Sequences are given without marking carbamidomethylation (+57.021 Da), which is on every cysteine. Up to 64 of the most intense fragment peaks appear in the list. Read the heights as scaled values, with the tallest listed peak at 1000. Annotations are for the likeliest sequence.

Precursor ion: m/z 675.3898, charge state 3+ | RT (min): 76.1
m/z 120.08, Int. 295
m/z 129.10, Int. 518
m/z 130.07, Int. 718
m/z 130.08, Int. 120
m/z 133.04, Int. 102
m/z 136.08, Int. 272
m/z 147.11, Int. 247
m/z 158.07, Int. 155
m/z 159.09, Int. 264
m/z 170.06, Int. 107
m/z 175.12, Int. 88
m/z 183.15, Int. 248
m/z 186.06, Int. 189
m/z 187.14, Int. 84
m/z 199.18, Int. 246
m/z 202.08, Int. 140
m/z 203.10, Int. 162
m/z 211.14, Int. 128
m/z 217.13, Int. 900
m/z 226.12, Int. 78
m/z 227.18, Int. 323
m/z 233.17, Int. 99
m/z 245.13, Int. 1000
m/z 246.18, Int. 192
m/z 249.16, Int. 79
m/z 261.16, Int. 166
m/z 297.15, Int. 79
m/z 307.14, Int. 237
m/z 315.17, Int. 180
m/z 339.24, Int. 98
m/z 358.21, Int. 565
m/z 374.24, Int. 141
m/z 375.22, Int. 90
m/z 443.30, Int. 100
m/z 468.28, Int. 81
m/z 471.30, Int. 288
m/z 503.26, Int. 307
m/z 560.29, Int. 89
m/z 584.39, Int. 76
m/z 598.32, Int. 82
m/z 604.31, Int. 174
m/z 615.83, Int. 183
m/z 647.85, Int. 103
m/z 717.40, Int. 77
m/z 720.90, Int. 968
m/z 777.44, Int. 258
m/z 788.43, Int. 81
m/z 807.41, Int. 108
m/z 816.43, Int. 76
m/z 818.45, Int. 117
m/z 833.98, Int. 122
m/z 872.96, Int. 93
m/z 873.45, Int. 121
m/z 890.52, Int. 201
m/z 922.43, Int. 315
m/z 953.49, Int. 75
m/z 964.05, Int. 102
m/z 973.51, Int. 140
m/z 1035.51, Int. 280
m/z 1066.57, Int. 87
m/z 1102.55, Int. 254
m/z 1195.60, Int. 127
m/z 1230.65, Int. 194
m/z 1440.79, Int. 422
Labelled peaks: y1 +K = 147.11, y2 +V = 246.18, y3 +E = 375.22, y6 +YHI = 788.43, y8 +GQ = 973.51, y9 +E = 1102.55, y10 +K = 1230.65, y10^2 = 615.83, y12 +PI = 1440.79, y12^2 = 720.90, y13^2 +I = 777.44, y14^2 +I = 833.98, y15^2 +I = 890.52, y16^2 +F = 964.05, b2 +PF = 245.13, b3 +I = 358.21, b4 +I = 471.30, y1-18 = 129.10, y1-17 = 130.08, a2 = 217.13, a4 = 443.30, int IP-28 = 183.15, int II-28 = 199.18, int IP = 211.14, int II = 227.18, int FI-28 = 233.17, int FI = 261.16, int KEG-18 = 297.15, int KEG = 315.17, int PIK = 339.24, int FII = 374.24, int PIKE = 468.28, imm F = 120.08, imm Y = 136.08
Proposed sequence: PFIIIPIKEGQYHIEVK
Match probability: 99%
Other candidates: nothing close
Elemental formula: C98H154N22O24 | Precursor error: -1.5 ppm | Intensity explained: 66% | Backbone bonds with an ion: 12 of 16 | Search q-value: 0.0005 | Measured neutral mass: 2023.148 Da | Stretches of unproven order: P6-I7, G10-Q11, Y12-I14

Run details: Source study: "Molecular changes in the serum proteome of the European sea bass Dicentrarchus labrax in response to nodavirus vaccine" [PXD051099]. Sample origin: Dicentrarchus labrax. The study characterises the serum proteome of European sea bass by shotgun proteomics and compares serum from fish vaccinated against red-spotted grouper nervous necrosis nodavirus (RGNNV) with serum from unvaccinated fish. The sample: material: blood serum. Proteins were subjected to digestion with trypsin. Instrument: Orbitrap Exploris 480.